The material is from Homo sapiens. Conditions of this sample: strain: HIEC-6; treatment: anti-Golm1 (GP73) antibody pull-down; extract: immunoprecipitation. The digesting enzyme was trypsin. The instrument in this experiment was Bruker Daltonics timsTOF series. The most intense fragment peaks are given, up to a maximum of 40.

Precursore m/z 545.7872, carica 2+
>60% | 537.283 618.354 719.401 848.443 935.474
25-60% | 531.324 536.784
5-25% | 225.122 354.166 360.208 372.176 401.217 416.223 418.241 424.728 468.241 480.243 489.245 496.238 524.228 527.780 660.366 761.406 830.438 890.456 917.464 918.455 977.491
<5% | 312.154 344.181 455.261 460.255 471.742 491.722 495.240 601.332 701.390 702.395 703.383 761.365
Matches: {"[+42.0106]-LSETSIKDR": 0.85, "another sequence or form": 0.15}
Share of listed intensity explained: 72%; Bond coverage: 7 of 8; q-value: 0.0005; Neutral mass: 1089.560 Da
Peaks accounted for: 225.122: b2-H2O | 344.181: a3 | 354.166: b3-H2O | 360.208: y6(2+) | 372.176: b3 | 401.217: b7(2+) | 418.241: y3 | 424.728: y7(2+) | 468.241: y8(2+) | 531.324: y4 | 536.784: parent-H2O(2+) | 601.332: y5-NH3 | 618.354: y5 | 701.390: y6-H2O | 719.401: y6 | 830.438: y7-H2O | 848.443: y7 | 917.464: y8-H2O | 918.455: y8-NH3 | 935.474: y8